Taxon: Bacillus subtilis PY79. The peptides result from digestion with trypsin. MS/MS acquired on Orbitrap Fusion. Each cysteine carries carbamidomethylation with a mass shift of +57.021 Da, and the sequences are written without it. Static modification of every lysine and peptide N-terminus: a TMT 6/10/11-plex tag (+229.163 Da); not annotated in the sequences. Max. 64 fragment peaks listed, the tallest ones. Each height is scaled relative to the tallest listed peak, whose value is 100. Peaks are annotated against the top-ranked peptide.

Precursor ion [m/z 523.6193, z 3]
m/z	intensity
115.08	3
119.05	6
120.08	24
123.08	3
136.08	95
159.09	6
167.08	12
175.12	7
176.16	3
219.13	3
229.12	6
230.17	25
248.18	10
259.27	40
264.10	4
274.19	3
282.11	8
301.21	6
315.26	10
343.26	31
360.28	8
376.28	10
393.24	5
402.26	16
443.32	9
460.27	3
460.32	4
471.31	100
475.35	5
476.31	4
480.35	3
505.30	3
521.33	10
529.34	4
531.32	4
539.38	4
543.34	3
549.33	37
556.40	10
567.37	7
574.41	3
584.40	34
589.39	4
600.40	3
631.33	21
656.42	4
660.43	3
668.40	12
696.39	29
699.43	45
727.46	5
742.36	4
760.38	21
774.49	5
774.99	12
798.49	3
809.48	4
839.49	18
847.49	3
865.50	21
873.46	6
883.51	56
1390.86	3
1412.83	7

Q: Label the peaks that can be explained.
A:
- 175.12: y1 +R
- 274.19: y2 +V
- 460.27: y3 +W
- 631.33: y5 +GN
- 760.38: y6 +E
- 873.46: y7 +L
- 301.21: b1 +A
- 402.26: b2 +T
- 549.33: b3 +F
- 696.39: b4 +F
- 809.48: b5 +L
- 742.36: y6-H2O
- 531.32: b3-H2O
- 521.33: a3
- 668.40: a4
- 120.08: imm F
- 159.09: imm W
- 230.17: tag ion

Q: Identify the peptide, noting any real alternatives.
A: ATFFLEGNWVR - very strong, 99%